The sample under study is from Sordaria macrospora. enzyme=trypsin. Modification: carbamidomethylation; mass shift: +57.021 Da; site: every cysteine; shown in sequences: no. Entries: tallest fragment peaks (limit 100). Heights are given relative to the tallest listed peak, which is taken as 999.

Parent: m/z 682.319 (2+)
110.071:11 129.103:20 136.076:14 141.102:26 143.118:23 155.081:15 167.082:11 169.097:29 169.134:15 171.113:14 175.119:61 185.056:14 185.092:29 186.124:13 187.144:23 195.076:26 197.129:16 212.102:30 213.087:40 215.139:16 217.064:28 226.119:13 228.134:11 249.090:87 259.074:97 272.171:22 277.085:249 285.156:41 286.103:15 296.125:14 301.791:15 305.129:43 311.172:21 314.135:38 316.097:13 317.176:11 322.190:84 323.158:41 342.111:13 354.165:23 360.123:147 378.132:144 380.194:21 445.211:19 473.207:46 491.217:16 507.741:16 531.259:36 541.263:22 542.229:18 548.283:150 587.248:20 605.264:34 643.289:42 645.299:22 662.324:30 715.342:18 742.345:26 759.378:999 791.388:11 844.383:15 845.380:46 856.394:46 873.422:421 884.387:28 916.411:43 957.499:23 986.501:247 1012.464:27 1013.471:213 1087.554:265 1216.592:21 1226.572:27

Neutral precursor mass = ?
The expression (m/z − 1.00728) × 2 evaluates to 1362.623 Da.

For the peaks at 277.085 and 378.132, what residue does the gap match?
The interval measures 101.047 and matches threonine (T), residue mass 101.048.

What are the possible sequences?
M(ox)ETLNPNPEFR [0.99]

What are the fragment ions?
y1+ = 175.119; internal TL-CO = 187.144; internal TL-H2O = 197.129; internal NP = 212.102; b2-CH4SO+ = 213.087; internal TL = 215.139; internal LN = 228.134; a2+ = 249.090; b2-H2O+ = 259.074; b2+ = 277.085; b3-CH4SO+ = 314.135; y2+ = 322.190; y5-NH3++ = 323.158; b3-H2O+ = 360.123; b3+ = 378.132; y6++ = 380.194; b4-H2O+ = 473.207; b4+ = 491.217; y4-NH3+ = 531.259; b5-CH4SO+ = 541.263; y4+ = 548.283; b5-H2O+ = 587.248; b5+ = 605.264; y5-NH3+ = 645.299; y5+ = 662.324; y6-NH3+ = 742.345; y6+ = 759.378; y7-NH3+ = 856.394; y7+ = 873.422; y8+ = 986.501; y9+ = 1087.554; y10+ = 1216.592

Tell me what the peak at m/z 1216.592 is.
Peak at m/z 1216.592, assigned y10+: the last 10 residues (ETLNPNPEFR), charge 1+.

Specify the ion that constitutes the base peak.
It is y6+ at m/z 759.378: the last 6 residues (PNPEFR), charge 1+.

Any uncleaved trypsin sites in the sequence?
None present.